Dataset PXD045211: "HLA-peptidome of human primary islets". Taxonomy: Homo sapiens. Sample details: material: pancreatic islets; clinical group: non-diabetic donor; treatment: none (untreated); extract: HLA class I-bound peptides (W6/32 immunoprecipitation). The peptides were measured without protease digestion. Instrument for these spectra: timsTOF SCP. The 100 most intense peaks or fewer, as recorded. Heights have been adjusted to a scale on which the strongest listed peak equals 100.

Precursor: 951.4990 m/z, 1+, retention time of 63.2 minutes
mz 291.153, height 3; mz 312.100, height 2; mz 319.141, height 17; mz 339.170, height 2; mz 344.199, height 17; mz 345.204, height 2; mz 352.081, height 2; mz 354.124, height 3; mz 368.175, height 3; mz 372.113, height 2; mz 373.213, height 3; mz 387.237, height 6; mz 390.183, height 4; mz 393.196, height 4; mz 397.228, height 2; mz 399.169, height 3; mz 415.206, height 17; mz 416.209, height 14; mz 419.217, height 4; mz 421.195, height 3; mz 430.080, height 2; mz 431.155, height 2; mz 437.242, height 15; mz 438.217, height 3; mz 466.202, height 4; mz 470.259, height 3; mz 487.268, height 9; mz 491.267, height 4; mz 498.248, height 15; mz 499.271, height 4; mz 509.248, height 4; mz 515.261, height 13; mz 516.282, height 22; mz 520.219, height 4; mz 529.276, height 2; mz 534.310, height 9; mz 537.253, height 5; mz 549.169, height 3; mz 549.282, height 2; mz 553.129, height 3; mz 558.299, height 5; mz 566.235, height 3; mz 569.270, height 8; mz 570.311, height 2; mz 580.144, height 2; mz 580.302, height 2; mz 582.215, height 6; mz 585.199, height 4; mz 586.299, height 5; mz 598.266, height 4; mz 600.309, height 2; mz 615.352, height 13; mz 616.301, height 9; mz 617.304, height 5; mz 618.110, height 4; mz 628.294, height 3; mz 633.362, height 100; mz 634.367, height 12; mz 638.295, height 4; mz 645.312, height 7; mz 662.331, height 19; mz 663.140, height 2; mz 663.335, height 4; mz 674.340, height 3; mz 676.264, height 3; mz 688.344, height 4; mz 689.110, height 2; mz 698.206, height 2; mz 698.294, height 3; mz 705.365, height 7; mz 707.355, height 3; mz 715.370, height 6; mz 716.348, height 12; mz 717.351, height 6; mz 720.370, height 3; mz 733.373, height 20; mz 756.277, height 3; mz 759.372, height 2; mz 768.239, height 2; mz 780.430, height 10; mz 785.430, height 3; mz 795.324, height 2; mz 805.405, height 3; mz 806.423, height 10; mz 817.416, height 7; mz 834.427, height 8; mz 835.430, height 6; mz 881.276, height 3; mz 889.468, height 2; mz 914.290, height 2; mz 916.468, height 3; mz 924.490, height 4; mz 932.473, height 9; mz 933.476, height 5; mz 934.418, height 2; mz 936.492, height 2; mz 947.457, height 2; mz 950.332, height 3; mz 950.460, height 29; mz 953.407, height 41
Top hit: NGFPVFATV
Probability correct: 99%
Molecular formula: C46H66N10O12 | Theoretical neutral mass: 950.4862 Da | Explained intensity: 48% | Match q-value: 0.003 | Protein match: DNA replication licensing factor MCM2 (MCM2, P49736) | Observed mass: 950.492 Da
Fragment ions: 437.242 = y4+ | 633.362 = y6+ | 780.430 = y7+ | 319.141 = b3+ | 515.261 = b5+ | 662.331 = b6+ | 733.373 = b7+ | 834.427 = b8+ | 615.352 = y6-H2O+ | 399.169 = b4-NH3+ | 645.312 = b6-NH3+ | 716.348 = b7-NH3+ | 487.268 = a5+ | 705.365 = a7+ | 806.423 = a8+ | 344.199 = int FPV | 491.267 = int FPVF | 516.282 = int PVFAT | 345.204 = int FPV M+1 | 634.367 = y6+ M+1 | 663.335 = b6+ M+1 | 717.351 = b7-NH3+ M+1 | 835.430 = b8+ M+1